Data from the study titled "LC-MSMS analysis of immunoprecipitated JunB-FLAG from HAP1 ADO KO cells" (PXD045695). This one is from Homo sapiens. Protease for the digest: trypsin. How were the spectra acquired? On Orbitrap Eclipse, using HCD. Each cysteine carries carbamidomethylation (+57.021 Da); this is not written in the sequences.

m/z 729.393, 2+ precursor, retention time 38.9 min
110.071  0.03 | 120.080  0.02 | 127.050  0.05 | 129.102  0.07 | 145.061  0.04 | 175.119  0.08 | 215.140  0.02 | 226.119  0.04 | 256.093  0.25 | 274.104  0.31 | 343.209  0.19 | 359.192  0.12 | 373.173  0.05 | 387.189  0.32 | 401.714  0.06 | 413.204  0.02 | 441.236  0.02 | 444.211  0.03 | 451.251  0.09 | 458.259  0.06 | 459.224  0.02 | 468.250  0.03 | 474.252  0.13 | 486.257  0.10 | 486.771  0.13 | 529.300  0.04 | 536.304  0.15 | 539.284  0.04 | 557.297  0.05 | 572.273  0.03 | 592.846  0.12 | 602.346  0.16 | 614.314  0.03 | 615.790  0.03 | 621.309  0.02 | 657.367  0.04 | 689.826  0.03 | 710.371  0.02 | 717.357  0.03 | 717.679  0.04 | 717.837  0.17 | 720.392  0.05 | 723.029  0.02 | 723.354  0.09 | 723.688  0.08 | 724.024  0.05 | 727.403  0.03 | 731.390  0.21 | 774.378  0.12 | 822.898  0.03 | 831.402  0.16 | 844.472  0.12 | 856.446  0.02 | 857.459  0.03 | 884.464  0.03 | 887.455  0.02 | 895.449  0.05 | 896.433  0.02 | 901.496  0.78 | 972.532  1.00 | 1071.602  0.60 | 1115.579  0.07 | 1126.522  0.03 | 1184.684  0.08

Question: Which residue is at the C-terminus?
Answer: Arginine, R.

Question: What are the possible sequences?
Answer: GSEIVAGLEKMPAR
Match probability: 99%

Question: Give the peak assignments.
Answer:
972.532,y9
901.496,y8
1071.602,y10
387.189,b4
274.104,b3
256.093,b3-H2O
731.390,y6
343.209,y3
602.346,y5
536.304,y10++
486.771,y9++
474.252,y4
592.846,y11++
359.192,a4
844.472,y7
486.257,b5
451.251,y8++
1184.684,y11
175.119,y1
1115.579,b11
458.259,a5
127.050,b2-H2O
720.392,parent-H2O++
557.297,b6
145.061,b2
657.367,y12++
539.284,b6-H2O
529.300,a6
468.250,b5-H2O
884.464,y8-NH3
614.314,b7
727.403,b8
856.446,b9

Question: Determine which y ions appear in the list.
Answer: y1, y3, y4, y5, y6, y7, y8, y9, y10, y11 and y12.